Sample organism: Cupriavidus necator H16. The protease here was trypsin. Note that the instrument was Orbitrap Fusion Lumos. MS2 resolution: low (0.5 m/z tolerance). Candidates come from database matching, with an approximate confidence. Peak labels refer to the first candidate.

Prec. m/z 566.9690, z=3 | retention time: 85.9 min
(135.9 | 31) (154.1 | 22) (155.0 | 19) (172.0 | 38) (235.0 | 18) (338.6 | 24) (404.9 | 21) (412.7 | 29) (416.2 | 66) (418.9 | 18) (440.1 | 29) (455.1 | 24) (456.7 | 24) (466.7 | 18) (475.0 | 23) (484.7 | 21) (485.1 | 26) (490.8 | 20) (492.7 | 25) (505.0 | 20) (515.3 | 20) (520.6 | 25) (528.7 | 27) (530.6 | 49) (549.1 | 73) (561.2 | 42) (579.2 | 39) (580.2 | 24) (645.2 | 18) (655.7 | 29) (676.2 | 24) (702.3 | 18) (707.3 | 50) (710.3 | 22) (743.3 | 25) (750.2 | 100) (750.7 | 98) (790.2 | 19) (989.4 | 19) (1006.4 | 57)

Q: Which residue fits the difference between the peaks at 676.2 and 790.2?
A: The gap amounts to 114.0; the matching residue is asparagine (N) at residue mass 114.0.

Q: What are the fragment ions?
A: {"imm Y": 135.9, "a2": 172.0, "y5(2+)": 338.6, "y3": 416.2, "b8(2+)": 455.1, "y4": 579.2, "y10(2+)": 645.2, "y5": 676.2, "y11(2+)": 702.3, "y12(2+)": 750.2, "y6": 790.2}

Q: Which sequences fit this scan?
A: QAPIRLDDNPYLQR (confidence 0.99)

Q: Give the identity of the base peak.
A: The m/z 750.2 peak is y12(2+), meaning the last 12 residues (PIRLDDNPYLQR), charge 2+.